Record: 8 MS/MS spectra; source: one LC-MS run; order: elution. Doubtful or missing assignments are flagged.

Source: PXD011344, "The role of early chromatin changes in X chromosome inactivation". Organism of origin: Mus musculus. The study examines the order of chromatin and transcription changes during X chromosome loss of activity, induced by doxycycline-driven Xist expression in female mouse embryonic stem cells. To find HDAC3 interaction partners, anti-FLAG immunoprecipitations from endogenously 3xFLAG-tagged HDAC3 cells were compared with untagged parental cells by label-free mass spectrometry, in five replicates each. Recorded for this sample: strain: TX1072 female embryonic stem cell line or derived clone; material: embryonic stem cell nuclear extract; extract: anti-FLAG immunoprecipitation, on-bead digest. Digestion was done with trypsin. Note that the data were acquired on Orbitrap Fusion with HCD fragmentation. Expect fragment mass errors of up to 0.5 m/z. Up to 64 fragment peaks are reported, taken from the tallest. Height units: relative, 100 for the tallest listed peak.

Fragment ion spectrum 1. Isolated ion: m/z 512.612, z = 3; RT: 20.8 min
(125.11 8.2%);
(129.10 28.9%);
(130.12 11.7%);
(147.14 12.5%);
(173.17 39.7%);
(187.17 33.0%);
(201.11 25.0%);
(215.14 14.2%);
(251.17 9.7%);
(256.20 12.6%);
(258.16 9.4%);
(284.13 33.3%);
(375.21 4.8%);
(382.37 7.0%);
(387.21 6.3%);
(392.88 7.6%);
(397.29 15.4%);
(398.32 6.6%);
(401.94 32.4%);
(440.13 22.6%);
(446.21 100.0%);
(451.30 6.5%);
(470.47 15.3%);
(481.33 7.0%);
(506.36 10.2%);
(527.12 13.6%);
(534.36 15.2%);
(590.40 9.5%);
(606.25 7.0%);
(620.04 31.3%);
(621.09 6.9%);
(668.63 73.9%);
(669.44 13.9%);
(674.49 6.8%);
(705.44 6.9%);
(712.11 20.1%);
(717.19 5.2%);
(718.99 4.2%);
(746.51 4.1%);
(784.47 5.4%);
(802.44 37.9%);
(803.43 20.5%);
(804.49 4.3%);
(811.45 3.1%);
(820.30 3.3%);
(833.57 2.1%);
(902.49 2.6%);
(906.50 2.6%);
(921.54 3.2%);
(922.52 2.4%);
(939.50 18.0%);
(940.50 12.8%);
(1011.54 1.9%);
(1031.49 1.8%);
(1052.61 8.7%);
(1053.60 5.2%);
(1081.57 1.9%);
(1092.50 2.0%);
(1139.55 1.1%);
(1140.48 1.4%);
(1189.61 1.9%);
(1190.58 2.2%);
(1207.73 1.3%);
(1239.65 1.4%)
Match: LSPWIHPDSKVEK
Estimated probability: 99%
Share of listed intensity explained: 67%
Source protein: Protein arginine N-methyltransferase 5 (Prmt5, Q8CIG8)
Protein's organism: Mus musculus
Peak identities: 147.14 = y(1), 375.21 = y(3), 590.40 = y(5), 705.44 = y(6), 802.44 = y(7), 401.94 = y(7)++, 939.50 = y(8), 470.47 = y(8)++, 1052.61 = y(9), 527.12 = y(9)++, 620.04 = y(10)++, 668.63 = y(11)++, 446.21 = y(11)+++, 712.11 = y(12)++, 201.11 = b(2), 129.10 = y(1)-H2O, 258.16 = y(2)-H2O, 784.47 = y(7)-H2O, 392.88 = y(7)-H2O++, 921.54 = y(8)-H2O, 440.13 = y(11)-H2O+++, 173.17 = a(2), 803.43 = y(7) 13C, 940.50 = y(8) 13C, 1053.60 = y(9) 13C

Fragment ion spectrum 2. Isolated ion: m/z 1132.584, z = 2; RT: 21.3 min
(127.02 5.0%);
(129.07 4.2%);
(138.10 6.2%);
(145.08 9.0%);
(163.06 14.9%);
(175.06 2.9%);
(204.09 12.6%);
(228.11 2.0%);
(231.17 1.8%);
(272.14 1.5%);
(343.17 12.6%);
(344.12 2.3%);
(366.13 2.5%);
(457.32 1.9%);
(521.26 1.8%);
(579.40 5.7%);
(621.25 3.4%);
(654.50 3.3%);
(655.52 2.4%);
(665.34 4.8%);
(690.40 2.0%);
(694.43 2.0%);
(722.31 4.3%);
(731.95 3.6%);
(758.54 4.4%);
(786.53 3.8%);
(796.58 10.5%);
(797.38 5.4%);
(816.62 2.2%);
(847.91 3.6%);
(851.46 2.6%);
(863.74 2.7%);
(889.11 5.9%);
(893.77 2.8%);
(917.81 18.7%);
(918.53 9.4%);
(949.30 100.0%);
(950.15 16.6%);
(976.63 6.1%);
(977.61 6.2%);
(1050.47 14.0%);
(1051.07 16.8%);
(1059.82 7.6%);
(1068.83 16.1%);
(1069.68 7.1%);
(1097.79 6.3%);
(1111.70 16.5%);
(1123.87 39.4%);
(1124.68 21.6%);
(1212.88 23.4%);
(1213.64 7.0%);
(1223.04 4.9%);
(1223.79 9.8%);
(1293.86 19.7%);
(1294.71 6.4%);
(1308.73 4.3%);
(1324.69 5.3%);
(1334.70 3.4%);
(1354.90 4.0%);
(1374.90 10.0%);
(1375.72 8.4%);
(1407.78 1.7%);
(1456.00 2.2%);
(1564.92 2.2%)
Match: no confident match

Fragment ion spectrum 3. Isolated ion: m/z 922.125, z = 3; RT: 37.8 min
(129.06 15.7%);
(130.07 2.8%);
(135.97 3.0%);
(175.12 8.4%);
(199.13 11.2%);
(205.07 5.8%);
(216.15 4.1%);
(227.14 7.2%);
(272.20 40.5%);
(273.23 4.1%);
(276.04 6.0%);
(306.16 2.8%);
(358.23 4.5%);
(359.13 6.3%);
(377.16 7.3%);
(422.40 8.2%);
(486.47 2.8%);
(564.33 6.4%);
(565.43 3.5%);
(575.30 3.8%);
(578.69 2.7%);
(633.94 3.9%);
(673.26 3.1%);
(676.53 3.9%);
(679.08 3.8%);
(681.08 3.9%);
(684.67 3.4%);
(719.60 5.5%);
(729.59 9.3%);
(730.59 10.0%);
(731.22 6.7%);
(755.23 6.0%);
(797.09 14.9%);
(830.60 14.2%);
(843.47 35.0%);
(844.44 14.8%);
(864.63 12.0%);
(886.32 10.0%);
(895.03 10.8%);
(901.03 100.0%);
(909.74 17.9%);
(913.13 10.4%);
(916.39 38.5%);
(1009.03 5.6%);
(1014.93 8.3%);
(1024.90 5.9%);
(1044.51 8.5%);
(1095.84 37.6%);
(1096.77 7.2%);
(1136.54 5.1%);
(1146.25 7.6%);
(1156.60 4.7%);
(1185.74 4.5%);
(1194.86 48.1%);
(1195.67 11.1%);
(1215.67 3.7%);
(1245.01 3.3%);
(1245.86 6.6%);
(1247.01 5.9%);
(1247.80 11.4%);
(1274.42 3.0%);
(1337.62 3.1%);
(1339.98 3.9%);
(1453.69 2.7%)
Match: M[Oxidation]GATPTPFKSTGDITAAGVTEASREPR
Estimated probability: 99%
Share of listed intensity explained: 41%
Source protein: Tight junction protein 2 (Tjp2, Q9Z0U1)
Protein's organism: Mus musculus
Peak identities: 175.12 = y(1), 272.20 = y(2), 358.23 = y(6)++, 1044.51 = y(9), 729.59 = y(14)++, 909.74 = y(18)++, 1095.84 = y(21)++, 1146.25 = y(22)++, 1194.86 = y(23)++, 1245.01 = y(24)++, 830.60 = y(24)+++, 205.07 = b(2), 276.04 = b(3), 377.16 = b(4), 575.30 = b(6), 1185.74 = y(23)-H2O++, 359.13 = b(4)-H2O, 797.09 = b(16)++ or y(23)+++, 916.39 = precursor-H2O+++

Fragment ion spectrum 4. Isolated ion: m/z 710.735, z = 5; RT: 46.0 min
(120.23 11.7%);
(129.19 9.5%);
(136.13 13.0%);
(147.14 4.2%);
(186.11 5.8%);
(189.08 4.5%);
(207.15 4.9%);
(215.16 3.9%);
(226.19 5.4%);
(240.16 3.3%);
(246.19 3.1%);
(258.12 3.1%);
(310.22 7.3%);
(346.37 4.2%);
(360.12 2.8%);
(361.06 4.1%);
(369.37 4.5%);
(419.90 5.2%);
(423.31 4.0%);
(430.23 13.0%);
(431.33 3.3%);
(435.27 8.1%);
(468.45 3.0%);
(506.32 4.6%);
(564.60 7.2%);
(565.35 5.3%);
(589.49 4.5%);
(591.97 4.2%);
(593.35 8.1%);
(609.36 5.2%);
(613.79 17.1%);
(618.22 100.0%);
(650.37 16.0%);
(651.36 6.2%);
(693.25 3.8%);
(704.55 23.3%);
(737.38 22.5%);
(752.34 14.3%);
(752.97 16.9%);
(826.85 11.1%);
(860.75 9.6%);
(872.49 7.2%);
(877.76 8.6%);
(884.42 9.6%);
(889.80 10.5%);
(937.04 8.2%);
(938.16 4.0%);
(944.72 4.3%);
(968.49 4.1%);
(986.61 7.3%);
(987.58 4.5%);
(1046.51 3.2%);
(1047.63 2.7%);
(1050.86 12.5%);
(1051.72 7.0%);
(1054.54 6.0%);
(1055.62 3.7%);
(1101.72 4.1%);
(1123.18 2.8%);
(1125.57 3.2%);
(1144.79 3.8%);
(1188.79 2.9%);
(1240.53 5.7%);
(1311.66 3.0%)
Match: RDSAYGSFSTCSSTPDHTLPKADASSTENILYK
Estimated probability: 99%
Share of listed intensity explained: 38%
Source protein: Protein Shroom2 (Shroom2, A2ALU4)
Protein's organism: Mus musculus
Peak identities: 147.14 = y(1), 310.22 = y(2), 423.31 = y(3), 1125.57 = y(10), 1311.66 = y(12), 944.72 = y(17)++, 1050.86 = y(19)++, 1144.79 = y(21)++, 860.75 = y(24)+++, 889.80 = y(25)+++, 430.23 = b(4), 593.35 = b(5), 737.38 = b(7), 369.37 = b(7)++, 884.42 = b(8), 704.55 = b(20)+++, 129.19 = a(1), 650.37 = b(6) or y(5), 826.85 = y(23)+++ or b(24)-H2O+++, 120.23 = Imm-F, 136.13 = Imm-Y, 431.33 = b(4) 13C

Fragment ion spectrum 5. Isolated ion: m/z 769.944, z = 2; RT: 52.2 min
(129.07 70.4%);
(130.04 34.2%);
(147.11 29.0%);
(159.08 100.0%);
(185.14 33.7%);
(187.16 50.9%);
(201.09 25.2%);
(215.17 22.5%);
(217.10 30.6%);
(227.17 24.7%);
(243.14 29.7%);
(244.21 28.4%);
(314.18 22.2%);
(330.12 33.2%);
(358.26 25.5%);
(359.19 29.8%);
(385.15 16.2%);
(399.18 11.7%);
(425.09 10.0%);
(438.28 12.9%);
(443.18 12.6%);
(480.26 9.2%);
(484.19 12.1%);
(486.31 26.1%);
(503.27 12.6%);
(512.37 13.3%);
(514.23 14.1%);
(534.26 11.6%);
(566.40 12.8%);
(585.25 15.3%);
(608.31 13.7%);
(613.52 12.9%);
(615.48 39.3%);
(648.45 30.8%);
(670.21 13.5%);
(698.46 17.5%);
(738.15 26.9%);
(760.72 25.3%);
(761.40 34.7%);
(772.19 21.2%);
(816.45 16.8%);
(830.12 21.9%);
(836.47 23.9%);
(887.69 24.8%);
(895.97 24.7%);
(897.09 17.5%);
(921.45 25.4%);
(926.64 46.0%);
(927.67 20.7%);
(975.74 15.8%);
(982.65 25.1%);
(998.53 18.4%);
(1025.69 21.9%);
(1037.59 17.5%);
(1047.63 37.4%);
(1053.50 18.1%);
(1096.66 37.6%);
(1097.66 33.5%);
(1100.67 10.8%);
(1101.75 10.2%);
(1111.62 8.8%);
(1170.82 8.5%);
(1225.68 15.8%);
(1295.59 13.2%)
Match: EALEAVEVLVKNPK
Estimated probability: 98%
Share of listed intensity explained: 38%
Source protein: Cytoskeleton-associated protein 5 (Ckap5, A2AGT5)
Protein's organism: Mus musculus
Peak identities: 147.11 = y(1), 244.21 = y(2), 358.26 = y(3), 486.31 = y(4), 698.46 = y(6), 399.18 = y(7)++, 926.64 = y(8), 1025.69 = y(9), 1096.66 = y(10), 1225.68 = y(11), 201.09 = b(2), 314.18 = b(3), 443.18 = b(4), 514.23 = b(5), 1053.50 = b(10), 1295.59 = b(12), 648.45 = b(12)++, 129.07 = y(1)-H2O, 227.17 = y(2)-NH3, 585.25 = y(5) or a(6), 613.52 = y(11)++ or b(6), 761.40 = precursor-H2O++, 927.67 = y(8) 13C

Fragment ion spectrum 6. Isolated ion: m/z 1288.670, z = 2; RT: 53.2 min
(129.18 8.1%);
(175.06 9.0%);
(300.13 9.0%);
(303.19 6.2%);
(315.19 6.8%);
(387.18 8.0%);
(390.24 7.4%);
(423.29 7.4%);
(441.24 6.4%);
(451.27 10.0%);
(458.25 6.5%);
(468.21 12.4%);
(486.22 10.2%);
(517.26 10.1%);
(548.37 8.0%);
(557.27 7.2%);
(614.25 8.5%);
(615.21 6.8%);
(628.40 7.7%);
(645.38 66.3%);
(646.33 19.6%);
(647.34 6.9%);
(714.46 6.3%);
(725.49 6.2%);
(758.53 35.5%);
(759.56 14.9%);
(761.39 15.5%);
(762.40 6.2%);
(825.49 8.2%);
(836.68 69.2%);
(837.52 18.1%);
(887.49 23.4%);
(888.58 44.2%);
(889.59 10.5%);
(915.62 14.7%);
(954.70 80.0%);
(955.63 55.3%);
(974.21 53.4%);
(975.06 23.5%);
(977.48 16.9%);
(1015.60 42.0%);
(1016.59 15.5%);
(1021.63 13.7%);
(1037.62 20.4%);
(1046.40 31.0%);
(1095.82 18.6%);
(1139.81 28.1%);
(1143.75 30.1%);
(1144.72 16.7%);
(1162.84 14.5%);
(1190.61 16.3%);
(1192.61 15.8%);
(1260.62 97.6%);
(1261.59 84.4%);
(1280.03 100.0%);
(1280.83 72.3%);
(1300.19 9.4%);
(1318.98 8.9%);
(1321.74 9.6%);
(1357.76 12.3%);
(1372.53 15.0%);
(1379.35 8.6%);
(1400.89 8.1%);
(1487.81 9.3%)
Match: GGGQSVQFTDIETLKQELPTGSRK
Estimated probability: 99%
Share of listed intensity explained: 45%
Source protein: Kinesin-like protein KIF23 (Kif23, E9Q5G3)
Protein's organism: Mus musculus
Peak identities: 303.19 = y(2), 390.24 = y(3), 548.37 = y(5), 645.38 = y(6), 758.53 = y(7), 887.49 = y(8), 1015.60 = y(9), 1143.75 = y(10), 1357.76 = y(12), 1046.40 = y(18)++, 1095.82 = y(19)++, 1260.62 = y(23)++, 300.13 = b(4), 387.18 = b(5), 486.22 = b(6), 614.25 = b(7), 761.39 = b(8), 977.48 = b(10), 129.18 = y(1)-H2O, 628.40 = y(6)-NH3, 468.21 = b(6)-H2O, 458.25 = a(6), 1280.03 = precursor-H2O++, 646.33 = y(6) 13C, 759.56 = y(7) 13C, 762.40 = b(8) 13C, 1016.59 = y(9) 13C, 1144.72 = y(10) 13C

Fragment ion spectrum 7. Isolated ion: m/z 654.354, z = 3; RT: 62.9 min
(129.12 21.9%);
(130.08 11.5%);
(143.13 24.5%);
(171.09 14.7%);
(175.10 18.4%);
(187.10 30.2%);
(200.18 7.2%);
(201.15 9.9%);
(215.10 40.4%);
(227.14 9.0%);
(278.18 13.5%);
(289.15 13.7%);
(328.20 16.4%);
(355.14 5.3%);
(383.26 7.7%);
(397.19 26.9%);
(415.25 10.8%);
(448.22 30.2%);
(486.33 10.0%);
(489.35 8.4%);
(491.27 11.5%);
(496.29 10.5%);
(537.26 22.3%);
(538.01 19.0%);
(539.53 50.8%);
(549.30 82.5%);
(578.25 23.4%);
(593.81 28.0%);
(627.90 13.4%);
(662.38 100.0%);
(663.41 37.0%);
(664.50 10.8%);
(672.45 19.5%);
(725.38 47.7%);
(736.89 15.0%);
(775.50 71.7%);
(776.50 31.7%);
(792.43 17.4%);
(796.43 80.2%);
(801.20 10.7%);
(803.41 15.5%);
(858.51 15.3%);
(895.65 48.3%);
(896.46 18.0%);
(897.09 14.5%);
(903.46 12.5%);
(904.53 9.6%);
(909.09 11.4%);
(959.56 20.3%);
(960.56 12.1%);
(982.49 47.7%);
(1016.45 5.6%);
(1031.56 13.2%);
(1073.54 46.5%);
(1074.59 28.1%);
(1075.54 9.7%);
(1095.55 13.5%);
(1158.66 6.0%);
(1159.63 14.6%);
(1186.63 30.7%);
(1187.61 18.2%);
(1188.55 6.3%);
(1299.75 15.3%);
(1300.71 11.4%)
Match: AVLEREFNNLLITGTDR
Estimated probability: 99%
Share of listed intensity explained: 44%
Source protein: Liprin-alpha 1 (Ppfia1, B8QI33)
Protein's organism: Mus musculus
Peak identities: 175.10 = y(1), 448.22 = y(4), 549.30 = y(5), 662.38 = y(6), 775.50 = y(7), 171.09 = b(2), 959.56 = b(8), 1073.54 = b(9), 537.26 = b(9)++, 1186.63 = b(10), 593.81 = b(10)++, 1299.75 = b(11), 143.13 = a(2), 1158.66 = a(10), 663.41 = y(6) 13C, 776.50 = y(7) 13C, 960.56 = b(8) 13C, 1074.59 = b(9) 13C, 1187.61 = b(10) 13C, 1300.71 = b(11) 13C

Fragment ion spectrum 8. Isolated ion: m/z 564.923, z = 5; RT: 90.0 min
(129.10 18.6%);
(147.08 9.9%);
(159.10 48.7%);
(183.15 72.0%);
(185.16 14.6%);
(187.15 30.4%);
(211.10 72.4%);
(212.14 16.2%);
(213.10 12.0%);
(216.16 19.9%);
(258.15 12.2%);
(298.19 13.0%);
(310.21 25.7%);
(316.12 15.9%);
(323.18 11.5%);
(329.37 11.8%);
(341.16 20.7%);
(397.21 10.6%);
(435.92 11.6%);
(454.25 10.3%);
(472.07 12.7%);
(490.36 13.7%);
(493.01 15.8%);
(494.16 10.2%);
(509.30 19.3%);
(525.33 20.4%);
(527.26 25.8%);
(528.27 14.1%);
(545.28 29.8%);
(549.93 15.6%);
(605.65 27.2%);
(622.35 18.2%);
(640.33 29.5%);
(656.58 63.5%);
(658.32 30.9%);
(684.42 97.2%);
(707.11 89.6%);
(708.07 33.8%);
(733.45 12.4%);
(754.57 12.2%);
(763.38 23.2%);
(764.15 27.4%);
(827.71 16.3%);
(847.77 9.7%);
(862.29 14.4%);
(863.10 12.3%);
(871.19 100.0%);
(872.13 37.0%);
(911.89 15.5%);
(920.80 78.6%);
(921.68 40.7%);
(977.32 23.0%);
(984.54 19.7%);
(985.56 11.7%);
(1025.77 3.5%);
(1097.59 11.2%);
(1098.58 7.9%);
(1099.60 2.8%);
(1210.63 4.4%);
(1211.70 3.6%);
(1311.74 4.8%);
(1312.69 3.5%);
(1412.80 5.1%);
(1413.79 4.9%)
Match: SVEQTLLPLVSQITTLINHKDNTKK
Estimated probability: 99%
Share of listed intensity explained: 59%
Source protein: Alpha-catulin (Ctnnal1, O88327)
Protein's organism: Mus musculus
Peak identities: 147.08 = y(1), 490.36 = y(4), 733.45 = y(6), 435.92 = y(7)++, 984.54 = y(8), 493.01 = y(8)++, 1097.59 = y(9), 1210.63 = y(10), 1311.74 = y(11), 656.58 = y(11)++, 1412.80 = y(12), 707.11 = y(12)++, 763.38 = y(13)++, 509.30 = y(13)+++, 827.71 = y(14)++, 871.19 = y(15)++, 920.80 = y(16)++, 977.32 = y(17)++, 1025.77 = y(18)++, 684.42 = y(18)+++, 187.15 = b(2), 316.12 = b(3), 545.28 = b(5), 658.32 = b(6), 129.10 = y(1)-H2O, 754.57 = y(13)-H2O++, 298.19 = b(3)-H2O, 527.26 = b(5)-H2O, 640.33 = b(6)-H2O, 159.10 = a(2), 985.56 = y(8) 13C, 1098.58 = y(9) 13C, 1211.70 = y(10) 13C, 1312.69 = y(11) 13C, 1413.79 = y(12) 13C